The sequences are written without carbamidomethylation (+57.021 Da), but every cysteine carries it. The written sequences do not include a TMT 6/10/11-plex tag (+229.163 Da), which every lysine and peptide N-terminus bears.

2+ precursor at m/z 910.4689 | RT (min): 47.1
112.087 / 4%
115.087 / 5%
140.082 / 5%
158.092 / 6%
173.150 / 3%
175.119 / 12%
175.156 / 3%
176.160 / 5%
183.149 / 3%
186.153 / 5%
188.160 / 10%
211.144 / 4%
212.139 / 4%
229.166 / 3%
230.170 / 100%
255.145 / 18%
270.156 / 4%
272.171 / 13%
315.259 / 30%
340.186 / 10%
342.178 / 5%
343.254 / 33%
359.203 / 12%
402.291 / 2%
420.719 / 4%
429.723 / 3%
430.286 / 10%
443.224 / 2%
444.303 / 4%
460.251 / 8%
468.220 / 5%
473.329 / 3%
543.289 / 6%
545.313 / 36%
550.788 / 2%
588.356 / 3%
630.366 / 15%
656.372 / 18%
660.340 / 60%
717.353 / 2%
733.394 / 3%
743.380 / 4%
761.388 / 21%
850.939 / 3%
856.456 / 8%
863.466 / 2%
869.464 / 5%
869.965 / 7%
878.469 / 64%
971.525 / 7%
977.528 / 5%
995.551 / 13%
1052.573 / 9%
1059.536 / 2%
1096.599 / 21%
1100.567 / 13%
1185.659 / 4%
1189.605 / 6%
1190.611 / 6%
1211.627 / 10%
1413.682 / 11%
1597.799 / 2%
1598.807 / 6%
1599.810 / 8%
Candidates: {"ISDDTPLEIM(+15.99)TSPR": "99%"}
Formula: C74[13C]4H131N18[15N]O28S
Theoretical neutral mass: 1818.9236 Da
Precursor mass error: -0.2 ppm
Explained intensity: 77%
Backbone bonds with an ion: 11 of 13
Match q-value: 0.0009
Protein match: BCAS3 microtubule associated cell migration factor (Bcas3, Q8CCN5)
Protein's organism: Mus musculus
Precursor neutral mass: 1818.923 Da
Order not fixed by the main ion series: P6-L7, I9-M10
What each peak is:
112.087	immonium R-NH3
158.092	y1-NH3
175.119	y1
183.149	internal PL-CO
211.144	internal PL
230.170	intact tag
255.145	y2-NH3
272.171	y2
315.259	a1
340.186	internal PLE
342.178	y3-NH3
343.254	b1
359.203	y3
402.291	a2
430.286	b2
443.224	y4-NH3
460.251	y4
543.289	y5-CH4SO
545.313	b3
656.372	y6-CH4SO
660.340	b4
733.394	a5
743.380	b5-H2O
761.388	b5
878.469	p-CH4SO++
971.525	b7
995.551	y9-CH4SO
1096.599	y10-CH4SO
1100.567	b8
1211.627	y11-CH4SO
1413.682	y13-CH4SO

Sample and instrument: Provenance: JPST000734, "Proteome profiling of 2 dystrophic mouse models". Sample organism: Mus musculus. The protease here was trypsin. Mass spectrometer: Q Exactive. Fragmentation method: HCD.